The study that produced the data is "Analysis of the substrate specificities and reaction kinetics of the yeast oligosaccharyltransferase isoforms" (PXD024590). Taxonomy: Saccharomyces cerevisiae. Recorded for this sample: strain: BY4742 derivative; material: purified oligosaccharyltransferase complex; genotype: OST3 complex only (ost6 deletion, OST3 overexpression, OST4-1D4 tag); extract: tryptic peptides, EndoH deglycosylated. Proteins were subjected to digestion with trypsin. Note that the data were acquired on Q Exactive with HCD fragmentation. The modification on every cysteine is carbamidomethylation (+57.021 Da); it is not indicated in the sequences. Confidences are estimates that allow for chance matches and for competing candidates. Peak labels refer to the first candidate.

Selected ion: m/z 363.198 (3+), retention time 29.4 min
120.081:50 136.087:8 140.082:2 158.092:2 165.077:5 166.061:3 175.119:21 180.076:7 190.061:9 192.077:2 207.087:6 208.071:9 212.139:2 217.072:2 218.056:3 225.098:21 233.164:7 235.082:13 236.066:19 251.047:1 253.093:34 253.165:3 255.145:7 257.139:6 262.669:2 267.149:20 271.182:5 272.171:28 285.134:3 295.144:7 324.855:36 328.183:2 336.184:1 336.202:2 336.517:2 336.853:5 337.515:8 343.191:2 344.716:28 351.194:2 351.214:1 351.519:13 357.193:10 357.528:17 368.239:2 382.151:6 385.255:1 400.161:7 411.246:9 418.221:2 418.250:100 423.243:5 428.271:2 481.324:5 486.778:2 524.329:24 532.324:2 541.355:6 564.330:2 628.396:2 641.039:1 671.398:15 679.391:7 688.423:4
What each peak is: y1 +R 175.119, y2 +P 272.171, y3 +R 428.271, y4 +I 541.355, y4++ 271.182, y5 +F 688.423, y5++ 344.716, y6++ +F 418.250, y7++ +H 486.778, y7+++ 324.855, b2 +DH 253.093, b3 +F 400.161, y1-NH3 158.092, y2-NH3 255.145, y3-NH3 411.246, y4-NH3 524.329, y4-NH3++ 262.669, y5-NH3 671.398, y5-NH3++ 336.202, b2-H2O 235.082, b3-H2O 382.151, a2 225.098, prec-H2O+++ 357.193, internal-HF-CO 257.139, internal-FF-CO 267.149, internal-HF 285.134, internal-FF 295.144, internal-FFIR 564.330, imm F 120.081
Candidate peptides:
- DHFFIRPR - 0.99
Modifications: none; Formula: C51H74N16O11; Monoisotopic mass: 1086.5723 Da; Share of listed intensity explained: 74%; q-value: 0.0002; Protein: Dolichyl-diphosphooligosaccharide--protein glycosyltransferase subunit 1 (OST1, P41543); Location: 319-326; Organism: Saccharomyces cerevisiae; Precursor neutral mass: 1086.572 Da; Residues the ladder does not order: none